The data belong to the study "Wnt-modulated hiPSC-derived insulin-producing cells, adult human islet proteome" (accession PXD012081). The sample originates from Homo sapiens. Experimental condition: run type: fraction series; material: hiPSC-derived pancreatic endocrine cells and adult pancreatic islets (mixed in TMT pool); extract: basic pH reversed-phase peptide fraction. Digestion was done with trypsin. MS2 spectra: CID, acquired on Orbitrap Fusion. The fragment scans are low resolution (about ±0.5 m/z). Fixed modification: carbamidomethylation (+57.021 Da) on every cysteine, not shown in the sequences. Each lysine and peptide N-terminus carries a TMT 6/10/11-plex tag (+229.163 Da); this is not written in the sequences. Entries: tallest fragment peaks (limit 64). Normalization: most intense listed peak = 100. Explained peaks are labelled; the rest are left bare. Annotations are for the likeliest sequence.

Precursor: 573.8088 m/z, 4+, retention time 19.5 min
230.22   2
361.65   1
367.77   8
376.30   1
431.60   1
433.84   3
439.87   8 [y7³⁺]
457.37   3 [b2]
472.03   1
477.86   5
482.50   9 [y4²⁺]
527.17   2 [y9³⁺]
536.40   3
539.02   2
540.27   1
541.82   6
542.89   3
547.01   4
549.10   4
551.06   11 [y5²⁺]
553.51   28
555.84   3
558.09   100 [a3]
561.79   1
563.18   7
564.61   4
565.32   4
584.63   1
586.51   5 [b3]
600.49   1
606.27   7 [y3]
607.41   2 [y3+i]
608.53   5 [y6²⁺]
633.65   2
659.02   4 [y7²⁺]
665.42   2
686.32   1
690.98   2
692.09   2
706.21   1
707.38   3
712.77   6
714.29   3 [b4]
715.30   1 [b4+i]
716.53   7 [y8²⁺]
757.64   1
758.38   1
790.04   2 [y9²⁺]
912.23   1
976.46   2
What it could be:
#1 NIEQM(ox)DTDHKETK [99%]
Chemical formula: C88[13C]12H165N22[15N]3O33S
Calculated mass: 2291.2036 Da
Intensity explained: 59%
Bonds covered: 9 of 12
Protein match: Thyroid receptor-interacting protein 11 (TRIP11, Q15643)
Position in protein: 781-793
Precursor neutral mass: 2291.206 Da